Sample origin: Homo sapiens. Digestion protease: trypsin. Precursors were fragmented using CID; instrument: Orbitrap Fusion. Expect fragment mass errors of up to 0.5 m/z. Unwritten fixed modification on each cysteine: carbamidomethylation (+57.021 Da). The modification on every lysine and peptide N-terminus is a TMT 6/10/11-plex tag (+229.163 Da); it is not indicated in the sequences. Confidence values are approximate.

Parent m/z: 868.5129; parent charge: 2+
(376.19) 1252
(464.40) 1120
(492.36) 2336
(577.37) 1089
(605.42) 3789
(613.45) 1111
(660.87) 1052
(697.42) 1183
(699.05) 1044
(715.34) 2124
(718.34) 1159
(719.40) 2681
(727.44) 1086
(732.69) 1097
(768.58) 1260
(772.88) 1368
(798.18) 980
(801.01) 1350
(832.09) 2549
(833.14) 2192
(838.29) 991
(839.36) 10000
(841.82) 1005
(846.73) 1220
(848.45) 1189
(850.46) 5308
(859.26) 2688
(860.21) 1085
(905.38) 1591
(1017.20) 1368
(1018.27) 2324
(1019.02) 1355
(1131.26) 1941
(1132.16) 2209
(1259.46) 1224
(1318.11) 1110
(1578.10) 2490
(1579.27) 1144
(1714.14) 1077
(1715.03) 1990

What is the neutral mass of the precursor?
Using (m/z − 1.00728) × 2, the mass is 1735.011 Da.

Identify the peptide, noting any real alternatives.
1. DFINWLIQTK	99%

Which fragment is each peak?
  376.19 y1
  492.36 b2
  577.37 a3
  605.42 y3 or b3
  718.34 y4
  719.40 b4
  859.26 parent-H2O^2
  905.38 b5
  1018.27 b6
  1259.46 b8